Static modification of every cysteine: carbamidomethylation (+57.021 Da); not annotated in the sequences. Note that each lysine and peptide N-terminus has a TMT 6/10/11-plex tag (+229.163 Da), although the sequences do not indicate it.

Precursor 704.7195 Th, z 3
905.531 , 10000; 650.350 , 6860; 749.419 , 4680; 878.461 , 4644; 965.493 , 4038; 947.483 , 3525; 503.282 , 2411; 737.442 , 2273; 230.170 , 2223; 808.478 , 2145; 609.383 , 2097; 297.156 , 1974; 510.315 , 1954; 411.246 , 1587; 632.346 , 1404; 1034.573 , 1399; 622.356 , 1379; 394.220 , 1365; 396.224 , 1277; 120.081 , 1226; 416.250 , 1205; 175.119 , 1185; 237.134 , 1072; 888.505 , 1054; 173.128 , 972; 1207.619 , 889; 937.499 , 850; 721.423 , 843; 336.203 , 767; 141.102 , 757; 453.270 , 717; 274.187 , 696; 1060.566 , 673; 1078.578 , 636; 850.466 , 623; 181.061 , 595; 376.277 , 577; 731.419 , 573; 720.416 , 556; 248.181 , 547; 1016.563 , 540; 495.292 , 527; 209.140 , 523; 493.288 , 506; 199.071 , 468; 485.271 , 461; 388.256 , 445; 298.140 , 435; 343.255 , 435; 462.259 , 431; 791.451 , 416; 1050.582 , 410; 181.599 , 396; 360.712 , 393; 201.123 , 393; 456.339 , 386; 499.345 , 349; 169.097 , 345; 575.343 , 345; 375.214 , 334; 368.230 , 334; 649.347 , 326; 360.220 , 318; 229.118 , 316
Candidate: WSFVESLEPAQVVHVR [99%]
PTMs: only the fixed ones; Chemical formula: C95[13C]4H151N24[15N]O26; Precursor error: +0.0 ppm; Backbone bonds with an ion: 15 of 15; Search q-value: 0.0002; Species: Rattus norvegicus
Peaks accounted for:
| m/z | ion |
|---|---|
| 120.08 | F immonium |
| 141.10 | internal PA-28 |
| 169.10 | internal PA |
| 173.13 | internal SL-28 |
| 175.12 | y1 |
| 201.12 | internal SL |
| 209.14 | internal VH-28 |
| 229.12 | internal VE |
| 230.17 | tag ion |
| 237.13 | internal VH |
| 274.19 | y2 |
| 297.16 | internal PAQ |
| 298.14 | internal EPA |
| 336.20 | internal VVH |
| 360.71 | y6-17(2+) |
| 388.26 | a1 |
| 394.22 | y3-17 |
| 396.22 | internal PAQV |
| 411.25 | y3 |
| 416.25 | b1 |
| 453.27 | y8(2+) |
| 485.27 | b2-18 |
| 493.29 | y4-17 |
| 495.29 | internal PAQVV |
| 503.28 | b2 |
| 510.32 | y4 |
| 609.38 | y5 |
| 622.36 | a3 |
| 650.35 | b3 |
| 720.42 | y6-17 |
| 721.42 | a4 |
| 737.44 | y6 |
| 749.42 | b4 |
| 791.45 | y7-17 |
| 808.48 | y7 |
| 850.47 | a5 |
| 878.46 | b5 |
| 888.51 | y8-17 |
| 905.53 | y8 |
| 937.50 | a6 |
| 947.48 | b6-18 |
| 965.49 | b6 |
| 1016.56 | y9-18 |
| 1034.57 | y9 |
| 1050.58 | a7 |
| 1060.57 | b7-18 |
| 1078.58 | b7 |
| 1207.62 | b8 |

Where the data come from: Species sampled: Rattus norvegicus. The sample: material: whole brain. The proteins had been digested by trypsin. Fragmentation by HCD; spectra measured on Orbitrap Fusion.